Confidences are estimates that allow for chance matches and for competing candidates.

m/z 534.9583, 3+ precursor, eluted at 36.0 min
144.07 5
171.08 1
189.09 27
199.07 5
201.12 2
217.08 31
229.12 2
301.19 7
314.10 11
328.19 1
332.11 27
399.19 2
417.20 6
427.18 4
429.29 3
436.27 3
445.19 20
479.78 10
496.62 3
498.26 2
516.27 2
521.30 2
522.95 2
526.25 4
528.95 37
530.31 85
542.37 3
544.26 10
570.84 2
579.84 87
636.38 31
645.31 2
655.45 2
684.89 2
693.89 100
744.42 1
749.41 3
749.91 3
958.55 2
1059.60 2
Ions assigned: 301.19 (y(3) +PGK), 429.29 (y(4) +K), 542.37 (y(5) +L), 655.45 (y(6) +L), 436.27 (y(8)^2 +SE), 958.55 (y(9) +S), 479.78 (y(9)^2), 1059.60 (y(10) +T), 530.31 (y(10)^2), 579.84 (y(11)^2 +V), 636.38 (y(12)^2 +L), 693.89 (y(13)^2 +D), 744.42 (y(14)^2 +T), 496.62 (y(14)^3), 217.08 (b(2) +DT), 332.11 (b(3) +D), 445.19 (b(4) +L), 544.26 (b(5) +V), 645.31 (b(6) +T), 521.30 (y(10)-H2O^2), 570.84 (y(11)-H2O^2), 684.89 (y(13)-H2O^2), 199.07 (b(2)-H2O), 314.10 (b(3)-H2O), 427.18 (b(4)-H2O), 526.25 (b(5)-H2O), 189.09 (a(2)), 417.20 (a(4)), 516.27 (a(5)), 528.95 (precursor-H2O^3), 201.12 (int. VT), 229.12 (int. DL), 328.19 (int. DLV)
Proposed sequence: DTDLVTSSELLKPGK
Confidence in the match: confident
Competing matches: -
Precursor error: +1.2 ppm; Bonds covered: 11 of 14; Order not fixed by the main ion series: S8-E9, P13-K15

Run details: Sample conditions: run type: standard. Fragmentation | HCD. These are synthetic peptides, not a digest.